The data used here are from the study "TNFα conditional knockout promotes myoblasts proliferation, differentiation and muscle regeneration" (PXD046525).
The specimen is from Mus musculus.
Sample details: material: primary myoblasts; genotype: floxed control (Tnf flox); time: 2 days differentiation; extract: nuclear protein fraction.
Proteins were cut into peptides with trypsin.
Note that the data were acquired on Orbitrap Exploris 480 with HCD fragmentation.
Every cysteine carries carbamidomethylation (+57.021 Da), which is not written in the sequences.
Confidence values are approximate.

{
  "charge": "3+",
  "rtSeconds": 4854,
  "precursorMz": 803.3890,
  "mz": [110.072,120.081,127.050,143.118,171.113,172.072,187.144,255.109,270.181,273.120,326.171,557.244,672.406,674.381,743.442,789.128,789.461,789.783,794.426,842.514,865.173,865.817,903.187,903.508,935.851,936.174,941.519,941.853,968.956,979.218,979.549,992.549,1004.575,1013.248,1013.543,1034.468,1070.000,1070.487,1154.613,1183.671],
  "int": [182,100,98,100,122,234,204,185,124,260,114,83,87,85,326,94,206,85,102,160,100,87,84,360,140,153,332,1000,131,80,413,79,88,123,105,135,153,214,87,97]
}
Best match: GLVAMANAGPHDN[+0.9840]GSQFFFTLGR
Estimated confidence: low
Lower-ranked matches: GLVAMAN[+0.9840]AGPHDNGSQFFFTLGR (very low)
Too few site-determining ions to place the modification firmly.
Measured neutral mass: 2407.145 Da
Fragment annotation for the first candidate:
110.072 imm H
1070.000 y20++
1034.468 y19++
968.956 y18++
270.181 b3+
171.113 b2+
143.118 a2+
120.081 imm F